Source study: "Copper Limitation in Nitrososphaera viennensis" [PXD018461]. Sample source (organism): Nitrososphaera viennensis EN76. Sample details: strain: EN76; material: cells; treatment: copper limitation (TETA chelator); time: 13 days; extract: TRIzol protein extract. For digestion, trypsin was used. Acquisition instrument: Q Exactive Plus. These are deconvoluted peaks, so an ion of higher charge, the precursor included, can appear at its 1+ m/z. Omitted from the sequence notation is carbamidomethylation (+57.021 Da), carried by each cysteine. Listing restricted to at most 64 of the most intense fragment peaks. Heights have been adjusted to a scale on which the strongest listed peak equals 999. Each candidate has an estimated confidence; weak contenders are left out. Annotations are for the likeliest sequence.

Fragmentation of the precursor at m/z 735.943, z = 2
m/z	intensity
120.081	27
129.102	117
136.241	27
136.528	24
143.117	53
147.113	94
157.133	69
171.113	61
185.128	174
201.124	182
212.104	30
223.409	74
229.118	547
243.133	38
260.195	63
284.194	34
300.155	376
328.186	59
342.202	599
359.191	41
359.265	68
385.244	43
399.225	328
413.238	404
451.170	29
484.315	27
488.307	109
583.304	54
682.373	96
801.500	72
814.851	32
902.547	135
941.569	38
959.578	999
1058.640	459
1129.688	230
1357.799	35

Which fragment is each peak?
129.102 -> y1-H2O, 143.117 -> int(AV-CO), 147.113 -> y1, 157.133 -> int(LA-CO), 171.113 -> int(AV), 185.128 -> int(LA), 201.124 -> a2, 229.118 -> b2, 243.133 -> int(IE), 260.195 -> y2, 284.194 -> int(LAV), 300.155 -> int(DLA), 342.202 -> b3, 359.191 -> int(VGTT), 359.265 -> y3, 385.244 -> a4, 399.225 -> int(DLAV), 413.238 -> b4, 488.307 -> y4, 801.500 -> y7, 902.547 -> y8, 941.569 -> y9-H2O, 959.578 -> y9, 1058.640 -> y10, 1129.688 -> y11, 1357.799 -> y13

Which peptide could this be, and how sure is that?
{"IDLAVGTTVIEVIK": 0.99}

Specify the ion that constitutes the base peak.
m/z 959.578 is assigned as y9, that is, the last 9 residues (GTTVIEVIK), charge 1+.